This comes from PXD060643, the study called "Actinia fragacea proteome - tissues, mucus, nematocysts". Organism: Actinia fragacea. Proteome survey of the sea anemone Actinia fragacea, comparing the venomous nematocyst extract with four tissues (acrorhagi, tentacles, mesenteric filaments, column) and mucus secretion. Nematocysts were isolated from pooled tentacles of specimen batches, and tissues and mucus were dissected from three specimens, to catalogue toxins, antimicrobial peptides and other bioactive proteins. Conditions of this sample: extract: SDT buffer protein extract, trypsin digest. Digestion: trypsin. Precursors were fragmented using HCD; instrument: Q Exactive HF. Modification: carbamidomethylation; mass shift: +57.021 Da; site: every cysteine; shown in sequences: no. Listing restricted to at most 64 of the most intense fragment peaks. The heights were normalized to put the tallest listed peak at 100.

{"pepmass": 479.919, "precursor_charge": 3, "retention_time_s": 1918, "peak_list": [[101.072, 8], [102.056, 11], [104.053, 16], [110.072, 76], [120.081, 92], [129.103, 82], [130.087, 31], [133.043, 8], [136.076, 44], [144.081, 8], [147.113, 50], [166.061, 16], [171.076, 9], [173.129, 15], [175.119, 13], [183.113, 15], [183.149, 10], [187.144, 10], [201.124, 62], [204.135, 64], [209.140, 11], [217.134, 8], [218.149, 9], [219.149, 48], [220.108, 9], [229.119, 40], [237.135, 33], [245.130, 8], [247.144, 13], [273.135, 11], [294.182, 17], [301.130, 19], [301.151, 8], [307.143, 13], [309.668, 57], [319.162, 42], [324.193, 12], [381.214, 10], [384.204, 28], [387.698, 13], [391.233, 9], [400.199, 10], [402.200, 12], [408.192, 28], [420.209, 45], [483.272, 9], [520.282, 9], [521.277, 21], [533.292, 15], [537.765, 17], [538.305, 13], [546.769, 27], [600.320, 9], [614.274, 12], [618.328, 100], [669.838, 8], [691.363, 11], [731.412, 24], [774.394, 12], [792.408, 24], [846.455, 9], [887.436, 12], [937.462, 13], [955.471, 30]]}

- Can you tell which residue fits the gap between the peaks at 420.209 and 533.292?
  The match is leucine or isoleucine (L/I): gap 113.083, residue mass 113.084.

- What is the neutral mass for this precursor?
  Multiplying (m/z − 1.00728) by 3 gives a neutral mass of 1436.735 Da.

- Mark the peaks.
  y1 at 147.113, y2 at 204.135, y3 at 319.162, y4 at 420.209, y5 at 533.292, y7 at 691.363, y8 at 792.408, y9 at 955.471, y10^2+ at 546.769, y12^2+ at 669.838, b2 at 247.144, b4 at 483.272, y1-H2O at 129.103, y1-NH3 at 130.087, y3-H2O at 301.151, y4-H2O at 402.200, y8-H2O at 774.394, y9-H2O at 937.462, y10-H2O^2+ at 537.765, b8-H2O at 887.436, a2 at 219.149, internal VH-CO at 209.140, internal VH at 237.135, internal HY-CO at 273.135, internal HY at 301.130, internal FVH at 384.204, internal VHY at 400.199, imm(H) at 110.072, imm(F) at 120.081, imm(Y) at 136.076

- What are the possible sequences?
  VFVHYTGTLTN(+0.98)GK (confidence 0.99)

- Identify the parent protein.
  peptidylprolyl isomerase (LOC116296133, A0A6P8HX91, Actinia tenebrosa), residues 23 to 35.

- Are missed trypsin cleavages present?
  No, none.